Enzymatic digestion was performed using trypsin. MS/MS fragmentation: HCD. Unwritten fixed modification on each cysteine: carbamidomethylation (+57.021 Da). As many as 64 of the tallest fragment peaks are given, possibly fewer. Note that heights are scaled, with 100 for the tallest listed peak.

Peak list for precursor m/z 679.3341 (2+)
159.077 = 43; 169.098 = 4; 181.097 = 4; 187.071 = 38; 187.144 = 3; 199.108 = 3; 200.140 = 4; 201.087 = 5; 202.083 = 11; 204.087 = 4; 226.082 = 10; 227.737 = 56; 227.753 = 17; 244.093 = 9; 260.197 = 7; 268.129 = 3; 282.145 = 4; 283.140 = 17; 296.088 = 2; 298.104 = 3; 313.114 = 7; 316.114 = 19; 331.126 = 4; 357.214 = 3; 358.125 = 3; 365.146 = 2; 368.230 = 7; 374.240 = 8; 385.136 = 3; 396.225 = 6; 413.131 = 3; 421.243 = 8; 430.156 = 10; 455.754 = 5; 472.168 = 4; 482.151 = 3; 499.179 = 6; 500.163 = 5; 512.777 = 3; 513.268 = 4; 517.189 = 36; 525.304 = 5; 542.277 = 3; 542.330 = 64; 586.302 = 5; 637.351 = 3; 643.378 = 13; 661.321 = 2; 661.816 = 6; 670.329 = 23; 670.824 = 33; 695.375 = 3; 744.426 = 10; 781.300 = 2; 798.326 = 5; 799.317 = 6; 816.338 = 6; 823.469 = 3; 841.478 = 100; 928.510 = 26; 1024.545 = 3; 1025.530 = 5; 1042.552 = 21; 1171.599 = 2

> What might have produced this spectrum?
DAENSPTTPANLK
Assignment confidence: 0.99

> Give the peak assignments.
159.077 is a2, 169.098 is int(PA), 181.097 is int(PT-H2O), 187.071 is b2, 199.108 is int(PT), 201.087 is int(AE), 202.083 is int(NS), 226.082 is int(EN-H2O), 244.093 is int(EN), 260.197 is y2, 283.140 is int(PAN), 298.104 is b3-H2O, 313.114 is int(ENS-H2O), 316.114 is b3, 331.126 is int(ENS), 357.214 is y3-NH3, 374.240 is y3, 396.225 is int(PANL), 413.131 is b4-NH3, 421.243 is y8++, 430.156 is b4, 455.754 is y9-H2O++, 499.179 is b5-H2O, 500.163 is b5-NH3, 512.777 is y10-H2O++, 513.268 is y10-NH3++, 517.189 is b5, 525.304 is y5-NH3, 542.330 is y5, 586.302 is y11++, 643.378 is y6, 670.329 is precursor-H2O++, 670.824 is precursor-NH3++, 744.426 is y7, 798.326 is b8-H2O, 799.317 is b8-NH3, 816.338 is b8, 823.469 is y8-H2O, 841.478 is y8, 928.510 is y9, 1024.545 is y10-H2O, 1025.530 is y10-NH3, 1042.552 is y10, 1171.599 is y11

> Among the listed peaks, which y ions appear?
y2, y3, y5, y6, y7, y8, y9, y10 and y11.

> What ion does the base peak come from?
Ion: y8. m/z: 841.478. Corresponds to the last 8 residues (PTTPANLK), charge 1+.

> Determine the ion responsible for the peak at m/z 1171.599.
Assignment for m/z 1171.599: y11, i.e. the last 11 residues (ENSPTTPANLK), charge 1+.

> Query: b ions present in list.
b2, b3, b4, b5 and b8.